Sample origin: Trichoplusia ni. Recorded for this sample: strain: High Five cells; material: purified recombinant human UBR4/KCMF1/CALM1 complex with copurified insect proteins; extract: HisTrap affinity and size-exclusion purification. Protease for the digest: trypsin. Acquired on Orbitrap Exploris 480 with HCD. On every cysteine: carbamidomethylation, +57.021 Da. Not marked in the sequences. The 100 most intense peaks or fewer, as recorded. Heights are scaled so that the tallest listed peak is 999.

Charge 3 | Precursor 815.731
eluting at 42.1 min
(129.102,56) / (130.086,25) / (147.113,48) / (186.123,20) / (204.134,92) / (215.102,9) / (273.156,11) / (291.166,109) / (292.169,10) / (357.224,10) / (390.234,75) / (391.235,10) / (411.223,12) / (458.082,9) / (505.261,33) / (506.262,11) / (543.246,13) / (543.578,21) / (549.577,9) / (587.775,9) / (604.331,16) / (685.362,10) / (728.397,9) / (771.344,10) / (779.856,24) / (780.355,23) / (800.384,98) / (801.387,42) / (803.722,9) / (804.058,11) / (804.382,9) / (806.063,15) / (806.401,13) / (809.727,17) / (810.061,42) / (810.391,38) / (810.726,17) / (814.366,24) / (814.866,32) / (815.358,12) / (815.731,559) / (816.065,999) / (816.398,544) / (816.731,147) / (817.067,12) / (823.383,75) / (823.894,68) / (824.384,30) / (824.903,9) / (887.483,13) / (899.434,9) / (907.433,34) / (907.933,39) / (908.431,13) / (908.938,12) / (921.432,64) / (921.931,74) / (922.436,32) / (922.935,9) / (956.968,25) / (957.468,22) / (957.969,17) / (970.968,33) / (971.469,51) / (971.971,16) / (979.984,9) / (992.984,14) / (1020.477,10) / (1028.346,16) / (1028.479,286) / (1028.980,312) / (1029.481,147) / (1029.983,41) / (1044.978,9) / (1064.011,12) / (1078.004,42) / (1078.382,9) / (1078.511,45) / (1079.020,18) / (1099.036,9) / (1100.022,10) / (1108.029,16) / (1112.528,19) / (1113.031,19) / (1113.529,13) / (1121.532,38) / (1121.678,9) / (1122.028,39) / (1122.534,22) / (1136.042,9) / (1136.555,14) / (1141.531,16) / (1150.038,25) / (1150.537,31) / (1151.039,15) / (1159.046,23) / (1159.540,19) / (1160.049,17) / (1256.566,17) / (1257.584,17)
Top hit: SLREQADGCRQQESPVVDVSGK
How sure: 99%
Modifications: only the fixed ones | Molecular formula: C98H165N33O38S | Calculated mass: 2444.1714 Da | Backbone bonds with an ion: 10 of 21 | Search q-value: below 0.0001 | From protein: Spectrin alpha chain isoform X1 (LOC113494614, A0A7E5VKL6) | Species: Trichoplusia ni | Measured neutral mass: 2444.171 Da | Order not fixed by the main ion series: S1-R3, E4-A6, G8-E13, S14-V16
Annotated peaks: 129.10 y1-H2O, 130.09 y1-NH3, 147.11 y1, 186.12 y2-H2O, 204.13 y2, 215.10 internal VD, 273.16 y3-H2O, 291.17 y3, 292.17 y3 iso1, 357.22 b3, 390.23 y4, 391.24 y4 iso1, 411.22 internal PVVD, 505.26 y5, 506.26 y5 iso1, 604.33 y6, 685.36 b6, 771.34 b13-NH3²⁺, 779.86 b13²⁺, 780.36 b13²⁺ iso1, 800.38 b7, 801.39 b7 iso1, 809.73 precursor-H2O³⁺, 810.06 precursor-NH3³⁺, 810.39 precursor-NH3³⁺ iso1, 810.73 precursor-NH3³⁺ iso2, 815.73 precursor³⁺, 816.07 precursor³⁺ iso1, 816.40 precursor³⁺ iso2, 816.73 precursor³⁺ iso3, 887.48 y9, 907.43 y17-H2O²⁺, 907.93 y17-H2O²⁺ iso1, 908.43 y17-H2O²⁺ iso2, 908.94 y17-H2O²⁺ iso3, 921.43 b16²⁺, 921.93 b16²⁺ iso1, 922.44 b16²⁺ iso2, 922.94 b16²⁺ iso3, 970.97 b17²⁺, 971.47 b17²⁺ iso1, 971.97 b17²⁺ iso2, 1028.48 b18²⁺, 1028.98 b18²⁺ iso1, 1029.48 b18²⁺ iso2, 1029.98 b18²⁺ iso3, 1044.98 y19²⁺, 1078.00 b19²⁺, 1078.51 b19²⁺ iso1, 1079.02 b19²⁺ iso2, 1112.53 b20-H2O²⁺, 1113.03 b20-H2O²⁺ iso1, 1113.53 b20-H2O²⁺ iso2, 1121.53 b20²⁺, 1122.03 b20²⁺ iso1, 1122.53 b20²⁺ iso2, 1141.53 b21-NH3²⁺, 1150.04 b21²⁺, 1150.54 b21²⁺ iso1, 1151.04 b21²⁺ iso2